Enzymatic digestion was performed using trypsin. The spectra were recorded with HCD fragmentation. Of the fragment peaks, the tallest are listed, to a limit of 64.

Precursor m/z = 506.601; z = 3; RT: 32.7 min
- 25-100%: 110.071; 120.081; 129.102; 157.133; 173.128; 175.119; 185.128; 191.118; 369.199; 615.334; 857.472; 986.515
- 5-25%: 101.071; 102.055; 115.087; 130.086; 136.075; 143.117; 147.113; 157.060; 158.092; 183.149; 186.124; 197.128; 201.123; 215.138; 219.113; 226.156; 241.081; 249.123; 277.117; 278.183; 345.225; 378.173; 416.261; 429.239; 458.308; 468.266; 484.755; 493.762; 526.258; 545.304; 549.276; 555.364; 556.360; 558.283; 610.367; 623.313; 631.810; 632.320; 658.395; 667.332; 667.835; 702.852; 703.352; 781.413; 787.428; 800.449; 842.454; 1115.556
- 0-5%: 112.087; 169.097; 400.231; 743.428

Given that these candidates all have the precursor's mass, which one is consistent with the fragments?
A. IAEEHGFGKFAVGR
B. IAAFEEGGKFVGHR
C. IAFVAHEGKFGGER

Select B (IAAFEEGGKFVGHR). Matched b and y ions per candidate: 4 for A, 16 for B and 4 for C.

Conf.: secure
Peak annotations: imm. E (102.055), imm. H (110.071), imm. R-NH3 (112.087), imm. F (120.081), a2 (157.133), y1-NH3 (158.092), y1 (175.119), b2 (185.128), internal-GK (186.124), internal-AF-CO (191.118), internal-AF (219.113), internal-FE-CO (249.123), internal-FE (277.117), y3 (369.199), y8++ (429.239), y4 (468.266), y9-H2O++ (484.755), y9++ (493.762), y10-H2O++ (549.276), y10++ (558.283), y5 (615.334), y11++ (631.810), y12++ (667.332), y12++ isotope (667.835), y13++ (702.852), y13++ isotope (703.352), y6 (743.428), y7 (800.449), y8 (857.472), y9 (986.515), y10 (1115.556)